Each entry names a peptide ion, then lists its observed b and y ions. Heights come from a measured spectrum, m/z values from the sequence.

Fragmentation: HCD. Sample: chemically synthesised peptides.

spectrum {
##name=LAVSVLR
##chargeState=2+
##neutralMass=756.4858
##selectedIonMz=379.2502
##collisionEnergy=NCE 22
175.119 0.030 = y1+
185.128 0.460 = b2+
284.197 0.050 = b3+
287.190 0.110 = y5++
288.203 0.030 = y2+
371.229 0.010 = b4+
387.271 0.080 = y3+
474.303 0.510 = y4+
573.372 1.000 = y5+
644.409 0.380 = y6+
}

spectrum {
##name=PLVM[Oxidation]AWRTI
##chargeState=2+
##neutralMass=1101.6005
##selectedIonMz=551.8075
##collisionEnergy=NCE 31
132.102 0.050 = y1+
211.144 1.000 = b2+
310.213 0.220 = b3+
389.251 0.120 = y3+
397.205 0.050 = y6++
435.736 0.080 = b7++
446.739 0.110 = y7++
457.248 0.110 = b4+
486.260 0.040 = b8++
528.285 0.060 = b5+
575.330 0.220 = y4+
646.367 0.530 = y5+
793.403 0.700 = y6+
892.471 0.950 = y7+
1005.555 0.340 = y8+
}

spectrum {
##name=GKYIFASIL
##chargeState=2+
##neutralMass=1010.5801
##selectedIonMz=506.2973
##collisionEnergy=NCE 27
132.102 0.950 = y1+
186.124 0.130 = b2+
245.186 0.320 = y2+
332.218 0.080 = y3+
349.187 0.070 = b3+
384.208 0.080 = b7++
403.255 0.060 = y4+
440.750 0.020 = b8++
462.271 0.330 = b4+
550.324 0.110 = y5+
609.340 0.170 = b5+
680.377 0.310 = b6+
767.409 1.000 = b7+
880.493 0.580 = b8+
}

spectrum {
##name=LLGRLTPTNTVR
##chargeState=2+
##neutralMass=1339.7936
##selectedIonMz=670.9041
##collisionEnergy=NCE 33
175.119 1.000 = y1+
227.175 0.294 = b2+
274.187 0.118 = y2+
284.197 0.059 = b3+
440.298 0.397 = b4+
529.309 0.044 = y9++
534.314 0.162 = b10++
553.382 0.044 = b5+
557.820 0.132 = y10++
654.430 0.382 = b6+
687.378 0.985 = y6+
788.426 0.574 = y7+
852.530 0.132 = b8+
901.510 0.676 = y8+
966.573 0.221 = b9+
1067.621 0.294 = b10+
1166.689 0.323 = b11+
}

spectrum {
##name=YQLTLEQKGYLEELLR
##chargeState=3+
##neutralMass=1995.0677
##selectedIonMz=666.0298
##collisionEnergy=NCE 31
175.119 0.210 = y1+
288.203 0.150 = y2+
292.129 0.830 = b2+
330.190 0.020 = y5++
401.287 0.080 = y3+
405.213 0.110 = b3+
506.261 0.030 = b4+
530.330 0.130 = y4+
560.822 0.110 = y9++
624.851 0.130 = y10++
659.372 0.270 = y5+
689.372 0.160 = y11++
745.914 0.390 = y12++
772.456 0.250 = y6+
796.438 0.630 = y13++
852.980 1.000 = y14++
917.009 0.100 = y15++
935.520 0.140 = y7+
992.541 0.760 = y8+
1061.563 0.040 = b9+
1120.636 0.240 = y9+
1224.626 0.030 = b10+
1248.695 0.150 = y10+
1377.737 0.070 = y11+
}

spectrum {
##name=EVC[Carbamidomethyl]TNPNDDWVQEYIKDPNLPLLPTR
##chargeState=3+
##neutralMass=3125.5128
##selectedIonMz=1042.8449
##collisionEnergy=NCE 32
175.119 0.060 = y1+
229.118 0.100 = b2+
348.724 0.020 = y6++
373.219 0.310 = y3+
389.149 0.150 = b3+
486.303 0.080 = y4+
490.197 0.030 = b4+
510.814 0.010 = y9++
599.388 0.030 = y5+
604.240 0.020 = b5+
632.375 0.050 = y11++
688.917 0.010 = y12++
696.440 0.450 = y6+
770.448 0.020 = y13++
809.524 0.050 = y7+
834.970 0.020 = y14++
898.999 0.050 = y15++
923.567 0.030 = y8+
948.533 0.040 = y16++
1020.620 1.000 = y9+
1041.573 0.080 = y17++
1099.086 0.040 = y18++
1135.647 0.220 = y10+
1213.621 0.020 = y20++
1262.148 0.270 = y21++
1319.169 0.030 = y22++
1369.693 0.030 = y23++
1376.826 0.080 = y12+
1539.889 0.080 = y13+
1668.932 0.040 = y14+
1796.990 0.050 = y15+
1896.059 0.020 = y16+
}

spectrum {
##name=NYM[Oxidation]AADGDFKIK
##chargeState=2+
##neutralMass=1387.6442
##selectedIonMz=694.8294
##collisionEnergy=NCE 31
147.113 0.350 = y1+
260.197 0.310 = y2+
278.114 0.560 = b2+
388.292 0.150 = y3+
425.149 0.620 = b3+
447.240 0.020 = y8++
482.759 0.030 = y9++
496.186 0.190 = b4+
535.360 0.350 = y4+
556.276 0.340 = y10++
567.223 0.060 = b5+
637.808 0.290 = y11++
650.387 0.030 = y5+
682.250 0.050 = b6+
707.409 0.450 = y6+
822.436 0.490 = y7+
854.299 0.040 = b8+
893.473 0.700 = y8+
964.510 1.000 = y9+
1111.545 0.480 = y10+
1242.546 0.040 = b11+
}

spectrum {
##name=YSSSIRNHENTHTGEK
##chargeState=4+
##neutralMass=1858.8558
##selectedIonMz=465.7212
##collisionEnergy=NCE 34
147.113 0.860 = y1+
251.103 0.240 = b2+
276.155 0.130 = y2+
333.177 0.420 = y3+
434.225 0.670 = y4+
473.230 0.120 = b8++
479.239 0.100 = y12+++
508.250 0.130 = y13+++
537.261 0.510 = y14+++
538.251 0.210 = b5+
566.271 1.000 = y15+++
571.283 0.360 = y5+
661.813 0.160 = y11++
672.331 0.280 = y6+
718.355 0.150 = y12++
761.871 0.350 = y13++
786.374 0.330 = y7+
915.417 0.140 = y8+
}

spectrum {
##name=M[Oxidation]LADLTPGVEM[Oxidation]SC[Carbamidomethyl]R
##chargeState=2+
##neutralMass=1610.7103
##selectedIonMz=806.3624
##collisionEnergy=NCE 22
261.127 0.140 = b2+
332.164 0.120 = b3+
422.182 0.010 = y3+
447.191 0.150 = b4+
476.205 0.030 = y8++
560.275 0.150 = b5+
569.217 0.020 = y4+
661.323 0.330 = b6+
676.303 0.020 = y12++
698.260 0.070 = y5+
854.349 0.030 = y7+
914.465 0.030 = b9+
951.402 1.000 = y8+
1052.450 0.280 = y9+
1165.534 0.070 = y10+
1280.561 0.130 = y11+
1351.598 0.090 = y12+
}

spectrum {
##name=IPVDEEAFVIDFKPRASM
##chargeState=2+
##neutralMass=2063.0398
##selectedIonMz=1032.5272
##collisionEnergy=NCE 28
211.144 0.167 = b2+
561.281 0.500 = y5+
683.325 0.167 = b6+
689.376 0.250 = y6+
754.362 0.250 = b7+
836.445 0.500 = y7+
927.459 0.167 = y16++
951.472 0.417 = y8+
958.002 0.083 = b17++
975.985 1.000 = y17++
1000.499 0.250 = b9+
1064.556 0.417 = y9+
1163.624 0.250 = y10+
1228.610 0.250 = b11+
1310.693 0.250 = y11+
1381.730 0.167 = y12+
}

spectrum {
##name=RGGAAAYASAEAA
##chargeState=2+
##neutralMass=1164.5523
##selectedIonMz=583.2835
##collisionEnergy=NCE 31
161.092 0.640 = y2+
290.135 0.070 = y3+
342.188 0.270 = b4+
359.685 0.200 = b8++
403.201 0.420 = b9++
413.226 0.090 = b5+
438.720 0.260 = b10++
484.263 0.150 = b6+
503.241 0.370 = b11++
538.760 0.070 = b12++
718.363 0.840 = b8+
805.395 0.640 = b9+
876.432 0.910 = b10+
1005.475 1.000 = b11+
}

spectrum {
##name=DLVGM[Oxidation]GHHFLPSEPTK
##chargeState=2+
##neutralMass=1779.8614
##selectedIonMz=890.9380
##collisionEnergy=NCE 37
147.113 0.280 = y1+
229.118 0.350 = b2+
248.160 0.340 = y2+
345.213 1.000 = y3+
385.208 0.040 = b4+
474.256 0.040 = y4+
505.729 0.020 = b9++
528.280 0.020 = y9++
561.288 0.080 = y5+
562.271 0.030 = b10++
596.809 0.020 = y10++
658.341 0.550 = y6+
726.324 0.050 = b7+
863.383 0.100 = b8+
1010.451 0.110 = b9+
1055.552 0.120 = y9+
1123.535 0.100 = b10+
1249.632 0.020 = y11+
1307.620 0.020 = b12+
}